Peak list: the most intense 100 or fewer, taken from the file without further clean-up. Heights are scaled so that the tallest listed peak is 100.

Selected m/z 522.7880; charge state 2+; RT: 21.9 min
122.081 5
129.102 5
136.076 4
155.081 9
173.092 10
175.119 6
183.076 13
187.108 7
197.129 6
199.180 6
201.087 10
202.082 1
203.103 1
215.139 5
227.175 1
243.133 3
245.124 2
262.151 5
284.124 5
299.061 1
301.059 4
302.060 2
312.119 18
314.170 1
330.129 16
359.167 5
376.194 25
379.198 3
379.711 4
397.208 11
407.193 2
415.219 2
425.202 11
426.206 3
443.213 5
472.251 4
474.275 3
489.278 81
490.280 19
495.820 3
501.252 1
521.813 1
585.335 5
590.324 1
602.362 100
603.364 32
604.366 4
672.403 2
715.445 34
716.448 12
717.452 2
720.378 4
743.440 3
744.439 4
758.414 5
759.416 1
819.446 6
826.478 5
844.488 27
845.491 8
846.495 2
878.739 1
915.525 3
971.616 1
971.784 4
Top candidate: EAEIILNSR [very high, 99%]
Precursor mass error: +0.3 ppm
Intensity explained: 81%
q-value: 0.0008
Protein: 40S ribosomal protein S4 (SS50377_14455, V6LN06)
Protein's organism: Spironucleus salmonicida
Precursor neutral mass: 1043.561 Da
Residues the ladder does not order: none
Peak identities:
175.119: y1
262.151: y2
376.194: y3
489.278: y4
602.362: y5
715.445: y6
844.488: y7
915.525: y8
201.087: b2
330.129: b3
443.213: b4
245.124: y2-NH3
359.167: y3-NH3
472.251: y4-NH3
585.335: y5-NH3
826.478: y7-H2O
183.076: b2-H2O
312.119: b3-H2O
425.202: b4-H2O
173.092: a2
415.219: a4
199.180: int II-CO
202.082: int NS
215.139: int EI-CO
227.175: int II
243.133: int EI
314.170: int AEI
426.206: b4-H2O iso1
490.280: y4 iso1
603.364: y5 iso1
604.366: y5 iso2
716.448: y6 iso1
717.452: y6 iso2
845.491: y7 iso1
846.495: y7 iso2

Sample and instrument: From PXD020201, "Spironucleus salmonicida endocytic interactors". Source species: Spironucleus salmonicida. Experimental condition: extract: native anti-HA co-immunoprecipitation eluate. For digestion, trypsin was used. The measurements were made on Orbitrap Fusion Lumos.